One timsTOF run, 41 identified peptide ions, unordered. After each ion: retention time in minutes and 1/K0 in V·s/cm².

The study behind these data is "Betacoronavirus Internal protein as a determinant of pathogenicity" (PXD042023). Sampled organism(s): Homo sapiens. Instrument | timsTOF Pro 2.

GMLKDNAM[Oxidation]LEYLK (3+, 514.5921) RT 31.3 min; 1/K0 = 0.840
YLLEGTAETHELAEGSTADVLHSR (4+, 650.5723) RT 37.2 min; 1/K0 = 0.954
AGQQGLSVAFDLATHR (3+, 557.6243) RT 38.3 min; 1/K0 = 0.879
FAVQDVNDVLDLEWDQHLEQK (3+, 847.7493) RT 49.0 min; 1/K0 = 1.051
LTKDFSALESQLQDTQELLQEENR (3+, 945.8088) RT 47.1 min; 1/K0 = 1.019
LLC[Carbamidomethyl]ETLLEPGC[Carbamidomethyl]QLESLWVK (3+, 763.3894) RT 53.1 min; 1/K0 = 0.925
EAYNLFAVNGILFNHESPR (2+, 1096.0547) RT 47.8 min; 1/K0 = 1.246
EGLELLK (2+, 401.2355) RT 31.9 min; 1/K0 = 0.763
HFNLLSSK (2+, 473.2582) RT 21.1 min; 1/K0 = 0.828
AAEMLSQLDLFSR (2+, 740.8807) RT 47.2 min; 1/K0 = 1.022
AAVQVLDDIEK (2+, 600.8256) RT 35.0 min; 1/K0 = 0.953
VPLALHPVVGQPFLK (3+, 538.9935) RT 41.7 min; 1/K0 = 0.875
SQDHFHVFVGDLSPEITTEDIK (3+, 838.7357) RT 42.3 min; 1/K0 = 0.969
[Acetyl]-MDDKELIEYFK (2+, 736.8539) RT 46.9 min; 1/K0 = 1.032
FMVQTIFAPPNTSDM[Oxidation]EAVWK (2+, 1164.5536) RT 49.2 min; 1/K0 = 1.251
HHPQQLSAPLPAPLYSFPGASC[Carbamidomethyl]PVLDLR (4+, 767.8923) RT 47.9 min; 1/K0 = 0.825
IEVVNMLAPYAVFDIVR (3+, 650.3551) RT 56.5 min; 1/K0 = 0.943
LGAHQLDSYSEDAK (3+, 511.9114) RT 19.9 min; 1/K0 = 0.805
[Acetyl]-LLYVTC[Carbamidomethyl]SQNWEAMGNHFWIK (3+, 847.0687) RT 47.5 min; 1/K0 = 0.950
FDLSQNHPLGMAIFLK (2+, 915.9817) RT 47.1 min; 1/K0 = 1.141
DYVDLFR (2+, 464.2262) RT 40.8 min; 1/K0 = 0.812
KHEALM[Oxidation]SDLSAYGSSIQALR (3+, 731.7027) RT 35.3 min; 1/K0 = 0.995
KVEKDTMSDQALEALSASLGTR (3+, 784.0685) RT 40.8 min; 1/K0 = 0.964
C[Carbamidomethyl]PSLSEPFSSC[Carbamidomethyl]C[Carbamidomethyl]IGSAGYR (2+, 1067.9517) RT 38.5 min; 1/K0 = 1.184
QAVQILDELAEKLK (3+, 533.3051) RT 46.6 min; 1/K0 = 0.855
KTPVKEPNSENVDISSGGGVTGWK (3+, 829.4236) RT 27.4 min; 1/K0 = 0.975
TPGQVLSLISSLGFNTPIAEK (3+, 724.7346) RT 55.2 min; 1/K0 = 0.951
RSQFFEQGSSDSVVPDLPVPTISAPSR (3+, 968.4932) RT 46.2 min; 1/K0 = 1.034
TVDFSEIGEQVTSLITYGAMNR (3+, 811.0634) RT 56.5 min; 1/K0 = 1.004
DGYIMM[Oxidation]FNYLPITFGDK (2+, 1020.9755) RT 55.2 min; 1/K0 = 1.190
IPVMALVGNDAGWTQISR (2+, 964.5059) RT 48.3 min; 1/K0 = 1.195
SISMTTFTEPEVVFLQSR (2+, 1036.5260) RT 50.9 min; 1/K0 = 1.177
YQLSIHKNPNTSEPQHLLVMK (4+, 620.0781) RT 29.5 min; 1/K0 = 0.906
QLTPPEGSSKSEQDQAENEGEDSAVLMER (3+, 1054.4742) RT 31.1 min; 1/K0 = 1.024
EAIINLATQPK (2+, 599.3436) RT 32.7 min; 1/K0 = 0.909
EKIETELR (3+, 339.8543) RT 14.5 min; 1/K0 = 0.712
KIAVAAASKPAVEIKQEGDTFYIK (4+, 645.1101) RT 33.1 min; 1/K0 = 0.965
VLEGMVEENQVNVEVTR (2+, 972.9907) RT 37.5 min; 1/K0 = 1.136
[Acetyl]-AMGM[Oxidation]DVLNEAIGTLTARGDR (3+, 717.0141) RT 35.3 min; 1/K0 = 0.893
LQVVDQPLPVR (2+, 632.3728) RT 35.4 min; 1/K0 = 0.930
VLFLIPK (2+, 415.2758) RT 41.3 min; 1/K0 = 0.784